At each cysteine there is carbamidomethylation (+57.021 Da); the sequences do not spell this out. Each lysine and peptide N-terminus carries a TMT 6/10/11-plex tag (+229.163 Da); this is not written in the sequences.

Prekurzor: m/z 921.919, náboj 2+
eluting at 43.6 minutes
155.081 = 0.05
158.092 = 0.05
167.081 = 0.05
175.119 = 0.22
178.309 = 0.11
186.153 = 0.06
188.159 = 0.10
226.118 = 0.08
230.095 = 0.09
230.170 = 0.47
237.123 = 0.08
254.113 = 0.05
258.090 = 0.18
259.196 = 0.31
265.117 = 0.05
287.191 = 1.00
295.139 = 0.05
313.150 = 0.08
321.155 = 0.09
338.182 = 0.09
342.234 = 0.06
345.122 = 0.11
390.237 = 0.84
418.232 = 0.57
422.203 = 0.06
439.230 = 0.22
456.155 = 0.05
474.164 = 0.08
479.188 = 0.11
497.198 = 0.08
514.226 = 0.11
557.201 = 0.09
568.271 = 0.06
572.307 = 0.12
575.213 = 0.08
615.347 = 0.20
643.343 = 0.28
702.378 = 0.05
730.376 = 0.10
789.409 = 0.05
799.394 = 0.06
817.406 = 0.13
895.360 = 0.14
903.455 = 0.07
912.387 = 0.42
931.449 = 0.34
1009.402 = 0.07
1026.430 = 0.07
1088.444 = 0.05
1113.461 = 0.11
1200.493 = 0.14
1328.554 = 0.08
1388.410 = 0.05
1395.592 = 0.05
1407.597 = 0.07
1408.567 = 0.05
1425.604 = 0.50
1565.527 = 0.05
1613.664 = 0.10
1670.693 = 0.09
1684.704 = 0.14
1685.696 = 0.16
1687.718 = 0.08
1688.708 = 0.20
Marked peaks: b1+ at 287.191; a2+ at 390.237; b2+ at 418.232; y13+ at 1425.604; whole tag at 230.170; y7+ at 912.387; b8+ at 931.449; a1+ at 259.196; b5+ at 643.343; y1+ at 175.119; y3+ at 439.230; a5+ at 615.347; PC internal at 258.090; y7-NH3+ at 895.360; y10+ at 1200.493; b7+ at 817.406; b4+ at 572.307; y9+ at 1113.461; PGASSN internal at 514.226; PCS internal at 345.122; b6+ at 730.376; y2+ at 338.182; PC-CO internal at 230.095; y2-NH3+ at 321.155; TY-CO internal at 237.123; PCSET internal at 575.213; PGA internal at 226.118; PCSE internal at 474.164; PGAS internal at 313.150; y12+ at 1328.554; y13-H2O+ at 1407.597; y8-NH3+ at 1009.402; a8+ at 903.455; y8+ at 1026.430; b7-H2O+ at 799.394; y4+ at 568.271; y3-NH3+ at 422.203; PG internal at 155.081; a7+ at 789.409; y1-NH3+ at 158.092; a6+ at 702.378; y13-NH3+ at 1408.567; TY internal at 265.117
Putative IDs:
- GMPGASSNPCSETYR - almost certain, 99%
Modified residues: only the fixed ones | Theoretical neutral mass: 1841.8239 Da | Backbone bonds with an ion: 12 of 14 | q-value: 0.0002 | From protein: Carboxypeptidase A1 (Cpa1, Q7TPZ8) | Protein positions: 262-276 | Organism: Mus musculus | Peptide ends: one end was not made by the enzyme | Residues whose order the peaks leave open: P9-S11

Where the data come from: Sample from Mus musculus. Gnotobiotic mice were colonized with a bacterial consortium, a fungal consortium, both, or kept germ-free to study how gut fungi change the host proteome. Jejunal tissue was analysed with TMT 6-plex labelling, with several samples mixed in each run. The sample: material: jejunal tissue. Protein cleavage by trypsin. MS2 spectra: HCD, acquired on Orbitrap Fusion Lumos.